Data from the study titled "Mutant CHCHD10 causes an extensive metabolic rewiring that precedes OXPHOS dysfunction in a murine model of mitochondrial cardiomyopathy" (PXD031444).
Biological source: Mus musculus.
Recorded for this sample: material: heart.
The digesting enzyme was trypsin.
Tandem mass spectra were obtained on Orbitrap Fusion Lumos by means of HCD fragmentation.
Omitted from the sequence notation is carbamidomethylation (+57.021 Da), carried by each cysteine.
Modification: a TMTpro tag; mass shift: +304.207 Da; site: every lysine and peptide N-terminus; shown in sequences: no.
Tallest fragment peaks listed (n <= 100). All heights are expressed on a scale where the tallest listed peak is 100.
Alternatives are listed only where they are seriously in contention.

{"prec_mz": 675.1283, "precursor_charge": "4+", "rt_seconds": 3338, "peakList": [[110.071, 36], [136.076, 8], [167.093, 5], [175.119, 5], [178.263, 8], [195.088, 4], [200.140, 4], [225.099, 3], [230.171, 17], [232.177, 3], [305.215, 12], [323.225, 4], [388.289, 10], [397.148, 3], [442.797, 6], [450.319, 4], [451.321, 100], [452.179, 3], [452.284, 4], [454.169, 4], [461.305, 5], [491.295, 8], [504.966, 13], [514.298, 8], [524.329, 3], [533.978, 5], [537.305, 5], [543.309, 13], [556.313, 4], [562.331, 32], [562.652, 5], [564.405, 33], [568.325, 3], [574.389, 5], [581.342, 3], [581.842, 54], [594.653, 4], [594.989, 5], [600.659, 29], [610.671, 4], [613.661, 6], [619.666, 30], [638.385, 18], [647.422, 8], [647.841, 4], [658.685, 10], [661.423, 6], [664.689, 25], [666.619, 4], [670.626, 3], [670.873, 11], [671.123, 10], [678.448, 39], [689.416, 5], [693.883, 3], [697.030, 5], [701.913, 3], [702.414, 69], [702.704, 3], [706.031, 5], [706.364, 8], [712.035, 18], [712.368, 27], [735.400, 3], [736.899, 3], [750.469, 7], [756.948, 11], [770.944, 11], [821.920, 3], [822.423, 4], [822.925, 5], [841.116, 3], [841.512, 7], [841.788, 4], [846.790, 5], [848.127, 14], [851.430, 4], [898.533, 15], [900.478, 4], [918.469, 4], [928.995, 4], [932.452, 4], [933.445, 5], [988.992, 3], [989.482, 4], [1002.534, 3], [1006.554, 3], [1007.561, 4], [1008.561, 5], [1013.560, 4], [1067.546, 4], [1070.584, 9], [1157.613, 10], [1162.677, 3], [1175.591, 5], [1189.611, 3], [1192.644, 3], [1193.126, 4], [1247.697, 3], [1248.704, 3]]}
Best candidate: FKYDIAGHSGDGYNIK
Match probability: 99%
Formula: C105[13C]21H192N24[15N]6O34 | Explained intensity: 63% | Protein: von Willebrand factor A domain-containing protein 8 (Vwa8, Q8CC88) | Taxon: Mus musculus | Order not shown by the fragments: A6-G7
Explained peaks: 451.321: y1, 702.414: b7 2+, 581.842: b4 2+, 678.448: y3, 110.071: immonium H, 564.405: y2, 619.666: b12 3+, 600.659: b11 3+, 712.368: b14 3+ isotope, 638.385: b5 2+, 712.035: b14 3+, 898.533: y5, 543.309: b9 3+, 305.215: whole tag, 770.944: b8 2+, 670.873: p-NH3 4+, 671.123: p-NH3 4+ isotope, 1157.613: y8, 1070.584: y7, 514.298: b8 3+, 136.076: immonium Y, 841.512: y4, 661.423: y3-NH3, 442.797: b2 2+, 167.093: int(GH-CO), 452.284: b1, 1067.546: b14 2+, 900.478: b11 2+, 928.995: b12 2+, 195.088: int(GH), 647.841: y9 2+, 1013.560: y6, 670.626: p-H2O 4+, 397.148: int(HSGD), 524.329: b3 2+, 225.099: int(HS), 1162.677: b4